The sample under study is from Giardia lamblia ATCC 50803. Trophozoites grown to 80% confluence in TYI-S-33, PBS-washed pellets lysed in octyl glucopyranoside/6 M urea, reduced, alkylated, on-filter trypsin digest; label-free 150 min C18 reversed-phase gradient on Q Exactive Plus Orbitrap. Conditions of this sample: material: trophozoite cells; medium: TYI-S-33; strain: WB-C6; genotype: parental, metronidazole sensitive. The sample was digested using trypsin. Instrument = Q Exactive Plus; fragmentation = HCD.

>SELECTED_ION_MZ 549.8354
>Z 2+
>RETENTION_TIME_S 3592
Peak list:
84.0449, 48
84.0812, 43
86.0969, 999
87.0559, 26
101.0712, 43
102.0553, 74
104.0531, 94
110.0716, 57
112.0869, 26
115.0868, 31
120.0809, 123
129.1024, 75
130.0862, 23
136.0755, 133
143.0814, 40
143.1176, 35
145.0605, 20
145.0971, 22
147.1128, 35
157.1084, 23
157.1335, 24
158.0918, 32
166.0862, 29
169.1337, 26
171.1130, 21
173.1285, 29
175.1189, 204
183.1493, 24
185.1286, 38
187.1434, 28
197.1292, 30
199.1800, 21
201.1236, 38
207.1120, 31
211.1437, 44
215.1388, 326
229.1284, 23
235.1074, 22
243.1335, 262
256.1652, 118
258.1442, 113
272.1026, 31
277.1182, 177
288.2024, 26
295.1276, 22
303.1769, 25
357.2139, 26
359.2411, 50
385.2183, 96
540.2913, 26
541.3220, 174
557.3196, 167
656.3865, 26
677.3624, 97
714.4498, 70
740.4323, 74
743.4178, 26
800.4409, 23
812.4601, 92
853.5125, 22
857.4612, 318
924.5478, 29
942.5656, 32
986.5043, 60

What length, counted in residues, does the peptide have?
Number of residues: 9.

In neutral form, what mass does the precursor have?
1097.656 Da, i.e. (m/z − 1.00728) × 2.

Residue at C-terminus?
The residue is arginine (R).

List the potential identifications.
RLDLIEIAR, firm, 99%

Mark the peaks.
- 84.0449: imm(E-H2O)
- 86.0969: imm(L/I)
- 102.0553: imm(E)
- 112.0869: imm(R-NH3)
- 157.1084: y1-H2O+
- 158.0918: y1-NH3+
- 175.1189: y1+
- 229.1284: y2-NH3+
- 359.2411: y3+
- 385.2183: b3+
- 541.3220: precursor-NH3++
- 714.4498: y6+
- 740.4323: b6+
- 812.4601: y7-NH3+
- 853.5125: b7+
- 924.5478: b8+
- 942.5656: y8+